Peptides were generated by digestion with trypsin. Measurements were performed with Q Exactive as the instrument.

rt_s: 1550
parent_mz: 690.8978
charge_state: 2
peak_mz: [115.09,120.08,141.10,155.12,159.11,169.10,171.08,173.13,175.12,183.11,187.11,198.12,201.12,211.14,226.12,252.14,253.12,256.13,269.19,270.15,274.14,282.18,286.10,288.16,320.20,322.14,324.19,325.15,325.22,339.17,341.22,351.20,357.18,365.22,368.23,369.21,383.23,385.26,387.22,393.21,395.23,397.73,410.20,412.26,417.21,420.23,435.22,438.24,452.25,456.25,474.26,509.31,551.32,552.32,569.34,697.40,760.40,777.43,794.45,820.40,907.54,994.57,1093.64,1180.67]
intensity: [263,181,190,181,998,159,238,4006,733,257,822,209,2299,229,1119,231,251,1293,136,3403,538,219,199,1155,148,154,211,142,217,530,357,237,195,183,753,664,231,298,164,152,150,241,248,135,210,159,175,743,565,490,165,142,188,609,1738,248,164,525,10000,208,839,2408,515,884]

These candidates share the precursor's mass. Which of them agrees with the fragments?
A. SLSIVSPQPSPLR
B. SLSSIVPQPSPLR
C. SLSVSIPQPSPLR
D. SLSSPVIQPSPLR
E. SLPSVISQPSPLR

C = SLSVSIPQPSPLR. b and y ion matches: 10 for A, 10 for B, 14 for C, 8 for D and 6 for E.

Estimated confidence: confident
What each peak is: y1 = 175.12, y3 = 385.26, y5 = 569.34, y6 = 697.40, y7 = 794.45, y7++ = 397.73, y8 = 907.54, y9 = 994.57, y10 = 1093.64, y11 = 1180.67, b2 = 201.12, b3 = 288.16, b4 = 387.22, b5 = 474.26, y3-NH3 = 368.23, y5-NH3 = 552.32, y7-NH3 = 777.43, b2-H2O = 183.11, b3-H2O = 270.15, b4-H2O = 369.21, b5-H2O = 456.25, a2 = 173.13, int SV-CO = 159.11, int SV-H2O = 169.10, int SV = 187.11, int PQ-CO = 198.12, int IP = 211.14, int PQ = 226.12, int SVS-H2O = 256.13, int SVS = 274.14, int PSPL = 395.23, int PQPS = 410.20